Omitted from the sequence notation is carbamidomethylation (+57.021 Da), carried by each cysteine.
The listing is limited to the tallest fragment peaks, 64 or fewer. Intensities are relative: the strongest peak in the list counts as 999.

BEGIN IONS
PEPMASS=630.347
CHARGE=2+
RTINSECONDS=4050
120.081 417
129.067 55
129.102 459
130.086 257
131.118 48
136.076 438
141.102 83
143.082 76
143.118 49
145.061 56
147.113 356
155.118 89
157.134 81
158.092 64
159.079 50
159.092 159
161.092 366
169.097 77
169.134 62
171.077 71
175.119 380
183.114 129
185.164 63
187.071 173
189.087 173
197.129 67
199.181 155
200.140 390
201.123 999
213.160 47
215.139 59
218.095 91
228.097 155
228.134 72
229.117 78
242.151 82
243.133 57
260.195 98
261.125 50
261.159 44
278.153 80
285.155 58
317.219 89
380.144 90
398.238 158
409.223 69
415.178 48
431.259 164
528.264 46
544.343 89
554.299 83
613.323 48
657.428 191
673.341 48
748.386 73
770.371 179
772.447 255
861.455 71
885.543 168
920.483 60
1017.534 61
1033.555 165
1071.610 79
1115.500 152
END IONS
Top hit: TSGELDIINGLK
Est. probability: 0.99
Modifications: none
Molecular formula: C54H94N14O20
Calculated monoisotopic mass: 1258.6769 Da
Intensity explained: 35%
Backbone bonds with an ion: 9 of 11
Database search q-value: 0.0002
From protein: Ubiquitin carboxyl-terminal hydrolase 16 (Usp16, Q99LG0)
Position in protein: 568-579
Species: Mus musculus
Measured neutral mass: 1258.679 Da
Residues the ladder does not order: T1-S2, G3-E4
Assignments:
147.113 y1
260.195 y2
317.219 y3
431.259 y4
544.343 y5
657.428 y6
772.447 y7
885.543 y8
1071.610 y10
189.087 b2
129.102 y1-H2O
130.086 y1-NH3
171.077 b2-H2O
228.097 b3-H2O
161.092 a2
285.155 int(ING)
398.238 int(IING)

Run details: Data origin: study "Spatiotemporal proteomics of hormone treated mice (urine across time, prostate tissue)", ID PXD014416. Material from Mus musculus was analysed. Conditions of this sample: material: prostate; treatment: untreated; time: 8 weeks. Proteolytic enzyme: trypsin. Fragmentation: HCD; instrument: Q Exactive.